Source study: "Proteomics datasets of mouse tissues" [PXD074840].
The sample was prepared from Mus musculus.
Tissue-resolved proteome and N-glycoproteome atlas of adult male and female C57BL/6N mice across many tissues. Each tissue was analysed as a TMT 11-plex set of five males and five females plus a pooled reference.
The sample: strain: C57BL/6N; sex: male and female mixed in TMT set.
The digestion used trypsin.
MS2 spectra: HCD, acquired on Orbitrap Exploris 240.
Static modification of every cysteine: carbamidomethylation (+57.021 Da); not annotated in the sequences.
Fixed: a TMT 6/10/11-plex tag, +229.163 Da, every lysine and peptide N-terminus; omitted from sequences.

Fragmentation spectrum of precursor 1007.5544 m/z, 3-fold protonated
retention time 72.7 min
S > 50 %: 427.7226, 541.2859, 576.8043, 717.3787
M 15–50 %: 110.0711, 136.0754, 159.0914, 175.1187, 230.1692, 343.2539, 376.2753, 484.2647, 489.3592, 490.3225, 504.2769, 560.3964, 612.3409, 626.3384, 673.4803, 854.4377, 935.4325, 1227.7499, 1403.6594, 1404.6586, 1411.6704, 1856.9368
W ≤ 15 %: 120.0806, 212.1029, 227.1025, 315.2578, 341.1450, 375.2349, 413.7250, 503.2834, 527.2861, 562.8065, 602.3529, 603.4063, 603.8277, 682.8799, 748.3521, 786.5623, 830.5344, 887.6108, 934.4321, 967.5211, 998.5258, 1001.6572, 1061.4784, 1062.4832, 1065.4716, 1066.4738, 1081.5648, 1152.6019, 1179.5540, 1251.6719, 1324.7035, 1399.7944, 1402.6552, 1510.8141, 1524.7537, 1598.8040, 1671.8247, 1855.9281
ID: MAAVDHINAVLQEGDPENTLLALK
Estimated probability: 0.99
Modifications: only the fixed ones
Calculated mass: 3019.6418 Da
Cleavages seen: 18 of 23
Protein match: Ras GTPase-activating-like protein IQGAP2 (Iqgap2, Q3UQ44)
Species: Mus musculus
Stretches of unproven order: M1-A3, Q12-E13, G14-D15, P16-E17
Peak labels:
- y1, 376.2753
- y2, 489.3592
- y3, 560.3964
- y4, 673.4803
- y5, 786.5623
- y6, 887.6108
- y7, 1001.6572
- y9, 1227.7499
- y11, 1399.7944
- b3, 503.2834
- b4, 602.3529
- b5, 717.3787
- b6, 854.4377
- b6²⁺, 427.7226
- b7, 967.5211
- b7²⁺, 484.2647
- b8, 1081.5648
- b8²⁺, 541.2859
- b9, 1152.6019
- b9²⁺, 576.8043
- b10, 1251.6719
- b10²⁺, 626.3384
- b11²⁺, 682.8799
- int PE, 227.1025
- int PEN, 341.1450
- immonium H, 110.0711
- whole tag, 230.1692